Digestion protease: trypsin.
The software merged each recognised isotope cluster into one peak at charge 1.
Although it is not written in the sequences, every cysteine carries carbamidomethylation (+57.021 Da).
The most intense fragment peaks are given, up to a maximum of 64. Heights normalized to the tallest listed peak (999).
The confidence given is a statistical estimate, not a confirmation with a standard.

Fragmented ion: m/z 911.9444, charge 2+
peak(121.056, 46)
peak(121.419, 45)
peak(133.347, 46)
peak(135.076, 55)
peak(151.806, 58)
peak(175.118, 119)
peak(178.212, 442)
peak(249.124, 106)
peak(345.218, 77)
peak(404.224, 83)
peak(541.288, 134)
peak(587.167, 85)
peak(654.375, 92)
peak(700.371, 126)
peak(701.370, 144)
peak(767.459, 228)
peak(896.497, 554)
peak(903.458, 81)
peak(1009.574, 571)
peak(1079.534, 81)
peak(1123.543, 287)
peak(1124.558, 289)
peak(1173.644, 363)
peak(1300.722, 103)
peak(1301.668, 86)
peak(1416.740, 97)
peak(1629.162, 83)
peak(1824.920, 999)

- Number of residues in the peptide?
  15 residues.

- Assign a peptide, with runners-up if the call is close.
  {"EFMDQYIEIIHAASR": 0.99}

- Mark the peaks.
  175.118 (y(1) +R) | 404.224 (y(4) +AAS) | 541.288 (y(5) +H) | 654.375 (y(6) +I) | 767.459 (y(7) +I) | 896.497 (y(8) +E) | 1009.574 (y(9) +I) | 1300.722 (y(11) +QY) | 249.124 (a(2))

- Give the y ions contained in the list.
  y1, y4, y5, y6, y7, y8, y9 and y11.

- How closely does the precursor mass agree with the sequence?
  By calculation the m/z is 911.9433, which means an error of +1.2 ppm.

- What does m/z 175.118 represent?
  m/z 175.118 is identified as y(1), representing the last residue (R), charge 1+.